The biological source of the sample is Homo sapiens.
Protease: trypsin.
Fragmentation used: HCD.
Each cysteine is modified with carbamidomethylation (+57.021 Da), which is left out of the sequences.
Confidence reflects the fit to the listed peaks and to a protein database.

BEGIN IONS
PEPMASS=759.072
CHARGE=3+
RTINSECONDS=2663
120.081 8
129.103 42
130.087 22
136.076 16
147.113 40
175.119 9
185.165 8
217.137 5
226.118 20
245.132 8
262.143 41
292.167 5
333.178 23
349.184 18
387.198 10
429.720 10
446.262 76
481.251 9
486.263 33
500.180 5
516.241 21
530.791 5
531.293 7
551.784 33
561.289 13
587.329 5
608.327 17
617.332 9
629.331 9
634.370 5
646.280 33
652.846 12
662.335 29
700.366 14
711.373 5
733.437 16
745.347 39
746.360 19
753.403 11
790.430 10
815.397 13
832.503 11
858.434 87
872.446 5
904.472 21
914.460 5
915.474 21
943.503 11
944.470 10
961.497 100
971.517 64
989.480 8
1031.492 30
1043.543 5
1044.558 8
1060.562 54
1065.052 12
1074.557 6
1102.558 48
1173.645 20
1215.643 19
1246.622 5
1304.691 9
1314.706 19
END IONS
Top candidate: TERGSDVIIMLVGNKTDLADK
Estimated probability: 0.99
PTMs: none; Matched intensity: 78%
Ions assigned: y1 (147.113), y2 (262.143), y3 (333.178), y4 (446.262), y5 (561.289), y6 (662.335), y7 (790.430), y8 (904.472), y9 (961.497), y9(2+) (481.251), y10 (1060.562), y10(2+) (530.791), y11 (1173.645), y11(2+) (587.329), y12 (1304.691), y12(2+) (652.846), b3 (387.198), b6 (646.280), b7 (745.347), b8 (858.434), b8(2+) (429.720), b9 (971.517), b9(2+) (486.263), b10 (1102.558), b10(2+) (551.784), b11 (1215.643), b11(2+) (608.327), b12 (1314.706), b17(2+) (915.474), b20(2+) (1065.052), y1-H2O (129.103), y1-NH3 (130.087), y9-NH3 (944.470), y10-NH3 (1043.543), a10 (1074.557), parent-NH3(3+) (753.403), int(IM-CO) (217.137), int(IM) (245.132)